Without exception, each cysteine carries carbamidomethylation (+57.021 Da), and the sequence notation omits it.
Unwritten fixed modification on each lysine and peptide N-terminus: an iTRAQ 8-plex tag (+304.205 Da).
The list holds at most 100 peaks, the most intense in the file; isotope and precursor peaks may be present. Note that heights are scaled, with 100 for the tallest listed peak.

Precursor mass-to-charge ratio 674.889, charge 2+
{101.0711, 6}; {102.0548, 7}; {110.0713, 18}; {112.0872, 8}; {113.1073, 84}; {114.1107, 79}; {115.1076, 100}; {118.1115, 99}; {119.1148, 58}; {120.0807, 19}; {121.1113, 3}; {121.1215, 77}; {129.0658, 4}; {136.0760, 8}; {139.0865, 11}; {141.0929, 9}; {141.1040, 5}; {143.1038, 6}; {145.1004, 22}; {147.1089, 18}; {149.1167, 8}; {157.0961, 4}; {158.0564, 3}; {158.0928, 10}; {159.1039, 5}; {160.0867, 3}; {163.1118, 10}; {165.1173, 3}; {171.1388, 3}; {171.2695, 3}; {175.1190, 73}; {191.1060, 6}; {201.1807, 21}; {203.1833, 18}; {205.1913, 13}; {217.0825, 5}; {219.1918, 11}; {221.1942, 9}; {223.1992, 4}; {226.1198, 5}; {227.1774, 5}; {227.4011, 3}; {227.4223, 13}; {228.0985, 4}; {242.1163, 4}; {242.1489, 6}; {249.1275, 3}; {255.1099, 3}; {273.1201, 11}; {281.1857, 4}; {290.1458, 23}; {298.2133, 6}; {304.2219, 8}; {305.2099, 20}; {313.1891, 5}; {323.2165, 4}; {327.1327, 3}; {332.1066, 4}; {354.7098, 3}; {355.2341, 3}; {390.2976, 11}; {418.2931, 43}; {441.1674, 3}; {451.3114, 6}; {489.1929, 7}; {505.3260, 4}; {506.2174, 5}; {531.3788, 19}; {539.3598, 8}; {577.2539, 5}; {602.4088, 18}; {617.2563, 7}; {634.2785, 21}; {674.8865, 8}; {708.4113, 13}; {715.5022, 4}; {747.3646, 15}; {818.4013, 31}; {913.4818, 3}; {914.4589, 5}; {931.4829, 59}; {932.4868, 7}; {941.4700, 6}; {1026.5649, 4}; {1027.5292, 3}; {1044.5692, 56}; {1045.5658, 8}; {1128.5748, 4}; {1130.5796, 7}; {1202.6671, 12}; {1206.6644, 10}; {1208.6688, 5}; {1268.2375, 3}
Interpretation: ILAIGASEDR
P(correct): 0.99
Chemical formula: C51[13C]7H101N16[15N]O19; Termini: one end was not made by the enzyme
Peak labels: internal GA-28 101.0711, E immonium 102.0548, R-17 immonium 112.0872, tag reporter 113.1073, tag reporter 114.1107, tag reporter 115.1076, tag reporter 118.1115, tag reporter 119.1148, tag reporter 121.1113, tag reporter 121.1215, internal GA 129.0658, y_1-17 158.0928, y_1 175.1190, internal SE 217.0825, internal AIG 242.1489, y_2-17 273.1201, y_2 290.1458, internal LAI 298.2133, intact tag 305.2099, internal AIGA 313.1891, internal SED 332.1066, internal LAIG 355.2341, a_1 390.2976, b_1 418.2931, y_4-17 489.1929, y_4 506.2174, b_2 531.3788, y_5 577.2539, b_3 602.4088, y_6-17 617.2563, y_6 634.2785, precursor^2 674.8865, b_4 715.5022, y_7 747.3646, y_8 818.4013, y_9-18 913.4818, y_9-17 914.4589, y_9 931.4829, y_9 13C 932.4868

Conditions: Taxonomy: Capra hircus. Recorded for this sample: strain: Anhui white goat; material: ovary; itraq mix: prepubertal and pubertal ovaries. Protein digestion was performed with trypsin. The spectra were recorded on Q Exactive HF.